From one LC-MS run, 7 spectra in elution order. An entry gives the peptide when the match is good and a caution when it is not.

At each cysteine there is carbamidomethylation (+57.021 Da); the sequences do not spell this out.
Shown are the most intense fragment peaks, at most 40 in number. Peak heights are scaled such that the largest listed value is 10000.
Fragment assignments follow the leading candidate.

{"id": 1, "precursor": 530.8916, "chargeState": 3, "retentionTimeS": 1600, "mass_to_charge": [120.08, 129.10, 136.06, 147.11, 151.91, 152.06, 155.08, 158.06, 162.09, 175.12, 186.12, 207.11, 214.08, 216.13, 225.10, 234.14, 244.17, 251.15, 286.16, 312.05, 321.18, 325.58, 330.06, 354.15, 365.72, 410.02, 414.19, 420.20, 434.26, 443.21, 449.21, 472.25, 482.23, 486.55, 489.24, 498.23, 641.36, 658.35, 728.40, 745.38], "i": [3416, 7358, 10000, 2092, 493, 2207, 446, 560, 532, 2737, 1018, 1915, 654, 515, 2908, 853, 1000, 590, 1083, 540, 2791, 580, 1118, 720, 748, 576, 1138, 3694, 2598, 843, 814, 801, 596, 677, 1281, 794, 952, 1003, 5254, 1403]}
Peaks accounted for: [(147.11, "y(1)"), (234.14, "y(2)"), (321.18, "y(3)"), (434.26, "y(4)"), (286.16, "y(5)²⁺"), (658.35, "y(6)"), (745.38, "y(7)"), (129.10, "y(1)-H2O"), (216.13, "y(2)-H2O"), (489.24, "y(9)-H3PO4²⁺"), (354.15, "b(3)-H2O"), (207.11, "a(2)"), (498.23, "precursor-H3PO4³⁺"), (120.08, "imm F")]
Hits:
#1 FSHSGS[+79.9663]YSSHISSK [65%]
#2 FS[+79.9663]HSGSYSSHISSK [15%]
#3 FSHS[+79.9663]GSYSSHISSK [10%]
#4 FSHSGSY[+79.9663]SSHISSK [5%]
The fragments leave the site open.

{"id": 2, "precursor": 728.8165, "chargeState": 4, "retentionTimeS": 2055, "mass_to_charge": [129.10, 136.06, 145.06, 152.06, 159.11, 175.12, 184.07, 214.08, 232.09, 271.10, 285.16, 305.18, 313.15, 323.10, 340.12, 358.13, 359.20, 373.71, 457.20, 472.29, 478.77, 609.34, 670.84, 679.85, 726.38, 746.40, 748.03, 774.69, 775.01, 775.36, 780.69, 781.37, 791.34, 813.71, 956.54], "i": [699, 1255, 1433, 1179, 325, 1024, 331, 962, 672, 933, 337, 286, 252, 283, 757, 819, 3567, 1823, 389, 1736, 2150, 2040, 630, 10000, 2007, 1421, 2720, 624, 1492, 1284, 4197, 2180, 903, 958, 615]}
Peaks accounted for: [(175.12, "y(1)"), (359.20, "y(3)"), (472.29, "y(4)"), (609.34, "y(5)"), (305.18, "y(5)²⁺"), (746.40, "y(6)"), (373.71, "y(6)²⁺"), (956.54, "y(8)"), (478.77, "y(8)²⁺"), (775.36, "y(13)²⁺"), (145.06, "b(2)"), (232.09, "b(3)"), (726.38, "y(13)-H3PO4²⁺"), (214.08, "b(3)-H2O"), (271.10, "b(4)-H2O"), (358.13, "b(5)-H2O"), (457.20, "b(6)-H2O"), (313.15, "int PSQ")]
Hits:
#1 SGSGSVGNGSSRYS[+79.9663]PSQNS[+79.9663]PIHHIPSR [45%]
#2 SGSGSVGNGSSRYS[+79.9663]PS[+79.9663]QNSPIHHIPSR [10%]
#3 SGSGS[+79.9663]VGNGSSRYSPSQNS[+79.9663]PIHHIPSR [5%]
#4 SGSGSVGNGSS[+79.9663]RYSPSQNS[+79.9663]PIHHIPSR [5%]
The fragments leave the site open.

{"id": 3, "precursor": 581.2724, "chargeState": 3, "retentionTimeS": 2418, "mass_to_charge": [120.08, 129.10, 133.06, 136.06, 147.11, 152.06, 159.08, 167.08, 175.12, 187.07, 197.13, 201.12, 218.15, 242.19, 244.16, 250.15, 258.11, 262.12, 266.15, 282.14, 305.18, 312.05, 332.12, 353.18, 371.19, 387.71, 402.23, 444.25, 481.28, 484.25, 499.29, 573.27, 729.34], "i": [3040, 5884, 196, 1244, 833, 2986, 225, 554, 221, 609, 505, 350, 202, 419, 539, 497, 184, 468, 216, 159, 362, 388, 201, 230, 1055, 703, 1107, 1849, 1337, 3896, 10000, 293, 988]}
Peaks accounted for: [(147.11, "y(1)"), (218.15, "y(2)"), (305.18, "y(3)"), (402.23, "y(4)"), (729.34, "y(7)"), (242.19, "b(2)"), (499.29, "b(5)"), (250.15, "b(5)²⁺"), (129.10, "y(1)-H2O"), (201.12, "y(2)-NH3"), (481.28, "b(5)-H2O"), (573.27, "b(11)-H3PO4²⁺"), (159.08, "int SA"), (187.07, "int GE"), (258.11, "int GEA"), (282.14, "int PPS"), (353.18, "int PPSA"), (120.08, "imm F")]
Hits:
#1 LKGEATVS[+79.9663]FDDPPSAK [55%]
#2 LKGEAT[+79.9663]VSFDDPPSAK [45%]
The fragments leave the site open.

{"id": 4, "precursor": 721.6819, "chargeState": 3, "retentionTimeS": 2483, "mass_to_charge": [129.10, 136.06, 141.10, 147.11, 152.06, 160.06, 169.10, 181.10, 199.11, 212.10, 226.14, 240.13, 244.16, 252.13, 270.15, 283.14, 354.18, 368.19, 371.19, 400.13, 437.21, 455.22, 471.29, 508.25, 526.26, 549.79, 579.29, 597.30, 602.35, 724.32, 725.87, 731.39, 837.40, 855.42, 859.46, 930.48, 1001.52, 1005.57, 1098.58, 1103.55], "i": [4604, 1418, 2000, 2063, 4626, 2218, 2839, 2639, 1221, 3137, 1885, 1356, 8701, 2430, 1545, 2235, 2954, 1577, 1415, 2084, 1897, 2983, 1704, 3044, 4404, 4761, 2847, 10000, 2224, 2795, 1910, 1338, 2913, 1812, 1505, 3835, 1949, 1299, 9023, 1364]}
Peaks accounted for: [(147.11, "y(1)"), (244.16, "y(2)"), (602.35, "y(6)"), (731.39, "y(7)"), (859.46, "y(8)"), (930.48, "y(9)"), (1001.52, "y(10)"), (1098.58, "y(11)"), (549.79, "y(11)²⁺"), (129.10, "y(1)-H2O"), (725.87, "y(15)-H2O²⁺"), (212.10, "b(3)-H3PO4"), (283.14, "b(4)-H3PO4"), (354.18, "b(5)-H3PO4"), (455.22, "b(6)-H3PO4"), (526.26, "b(7)-H3PO4"), (597.30, "b(8)-H3PO4"), (141.10, "int AP-CO"), (169.10, "int AP"), (181.10, "int PT-H2O"), (199.11, "int PT"), (240.13, "int AAP"), (252.13, "int APT-H2O"), (270.15, "int APT"), (368.19, "int PAAQ"), (371.19, "int PTAT")]
Hits:
#1 AAS[+79.9663]AATAAPTATPAAQESGTIPK [60%]
#2 AASAATAAPTAT[+79.9663]PAAQESGTIPK [20%]
#3 AASAATAAPT[+79.9663]ATPAAQESGTIPK [15%]
#4 AASAAT[+79.9663]AAPTATPAAQESGTIPK [5%]
The fragments leave the site open.

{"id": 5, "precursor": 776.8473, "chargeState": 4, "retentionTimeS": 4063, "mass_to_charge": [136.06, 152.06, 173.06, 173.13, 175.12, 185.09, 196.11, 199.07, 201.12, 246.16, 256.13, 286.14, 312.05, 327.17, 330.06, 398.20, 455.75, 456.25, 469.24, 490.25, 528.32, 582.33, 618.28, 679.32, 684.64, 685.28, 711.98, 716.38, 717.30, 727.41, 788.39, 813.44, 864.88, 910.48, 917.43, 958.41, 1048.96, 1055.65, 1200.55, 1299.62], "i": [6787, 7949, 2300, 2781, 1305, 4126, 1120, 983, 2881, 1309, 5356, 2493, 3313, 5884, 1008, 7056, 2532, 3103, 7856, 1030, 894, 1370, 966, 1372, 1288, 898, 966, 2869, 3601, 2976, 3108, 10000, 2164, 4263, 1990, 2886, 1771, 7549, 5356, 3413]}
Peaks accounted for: [(175.12, "y(1)"), (246.16, "y(2)"), (716.38, "y(7)"), (813.44, "y(8)"), (910.48, "y(9)"), (455.75, "y(9)²⁺"), (196.11, "b(3)-H2O")]
Hits:
#1 AAAAAALSGAGT[+79.9663]PPAGGGAGGGGAGGGGS[+79.9663]PPGGWAVAR [35%]
#2 AAAAAALS[+79.9663]GAGT[+79.9663]PPAGGGAGGGGAGGGGSPPGGWAVAR [15%]
#3 AAAAAALS[+79.9663]GAGTPPAGGGAGGGGAGGGGS[+79.9663]PPGGWAVAR [10%]
The fragments leave the site open.

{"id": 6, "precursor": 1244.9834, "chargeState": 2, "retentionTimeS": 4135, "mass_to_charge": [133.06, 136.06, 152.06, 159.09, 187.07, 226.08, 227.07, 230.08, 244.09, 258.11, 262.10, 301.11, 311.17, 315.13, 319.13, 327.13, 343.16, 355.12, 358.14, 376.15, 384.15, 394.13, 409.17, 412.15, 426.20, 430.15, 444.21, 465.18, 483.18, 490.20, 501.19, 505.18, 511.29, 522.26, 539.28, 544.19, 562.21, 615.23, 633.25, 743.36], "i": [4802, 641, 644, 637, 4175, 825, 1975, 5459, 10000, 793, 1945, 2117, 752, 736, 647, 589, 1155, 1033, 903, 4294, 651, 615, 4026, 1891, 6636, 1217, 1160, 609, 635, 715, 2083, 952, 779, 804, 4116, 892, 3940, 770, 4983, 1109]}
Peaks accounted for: [(133.06, "y(1)"), (262.10, "y(2)"), (319.13, "y(3)"), (376.15, "y(4)"), (505.18, "y(5)"), (562.21, "y(6)"), (633.25, "y(7)"), (230.08, "b(2)"), (343.16, "b(3)"), (444.21, "b(4)"), (743.36, "b(6)"), (244.09, "y(2)-H2O"), (301.11, "y(3)-H2O"), (358.14, "y(4)-H2O"), (544.19, "y(6)-H2O"), (615.23, "y(7)-H2O"), (426.20, "b(4)-H2O"), (539.28, "b(5)-H2O"), (187.07, "int GE"), (258.11, "int EAG"), (315.13, "int AGEG"), (430.15, "int QGDE"), (159.09, "imm W")]
Hits:
#1 DNLTLWTSDT[+79.9663]QGDEAEAGEGGEN [45%]
#2 DNLTLWTS[+79.9663]DTQGDEAEAGEGGEN [35%]
#3 DNLTLWT[+79.9663]SDTQGDEAEAGEGGEN [20%]
The fragments leave the site open.

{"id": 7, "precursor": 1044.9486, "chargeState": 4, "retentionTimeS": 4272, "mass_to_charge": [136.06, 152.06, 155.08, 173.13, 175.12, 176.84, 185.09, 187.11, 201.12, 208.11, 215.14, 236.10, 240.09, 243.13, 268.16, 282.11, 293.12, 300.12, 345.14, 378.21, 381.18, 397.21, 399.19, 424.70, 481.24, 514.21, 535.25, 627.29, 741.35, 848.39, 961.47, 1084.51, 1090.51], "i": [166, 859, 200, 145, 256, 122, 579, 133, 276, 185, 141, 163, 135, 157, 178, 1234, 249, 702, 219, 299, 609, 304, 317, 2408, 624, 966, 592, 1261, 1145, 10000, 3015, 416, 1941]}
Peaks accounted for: [(175.12, "y(1)"), (848.39, "y(7)"), (424.70, "y(7)²⁺"), (961.47, "y(8)"), (481.24, "y(8)²⁺"), (1090.51, "y(9)"), (300.12, "b(3)"), (399.19, "b(4)"), (514.21, "b(5)"), (627.29, "b(6)"), (1084.51, "b(10)"), (282.11, "b(3)-H2O"), (381.18, "b(4)-H2O"), (185.09, "a(2)"), (155.08, "int PG"), (173.13, "int LS-CO"), (187.11, "int SV"), (201.12, "int LS"), (215.14, "int IT"), (243.13, "int LE"), (268.16, "int PGL"), (397.21, "int PGLE")]
Hits:
#1 DPSVDITQDLVDESEEERFDDMSS[+79.9663]PGLELPSCELSR [60%]
#2 DPSVDITQDLVDESEEERFDDMS[+79.9663]SPGLELPSCELSR [15%]
#3 DPSVDITQDLVDES[+79.9663]EEERFDDMSSPGLELPSCELSR [15%]
The fragments leave the site open.

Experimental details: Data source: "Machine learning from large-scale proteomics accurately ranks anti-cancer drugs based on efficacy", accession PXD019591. Origin (species): Homo sapiens. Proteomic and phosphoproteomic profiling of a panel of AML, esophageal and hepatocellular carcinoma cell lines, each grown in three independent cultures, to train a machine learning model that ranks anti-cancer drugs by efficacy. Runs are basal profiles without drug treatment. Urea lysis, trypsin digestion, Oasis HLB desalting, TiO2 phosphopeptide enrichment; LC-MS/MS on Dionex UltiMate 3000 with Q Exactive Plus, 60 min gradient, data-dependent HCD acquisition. Digestion of the proteins employed trypsin. Tandem mass spectra were obtained on Q Exactive Plus.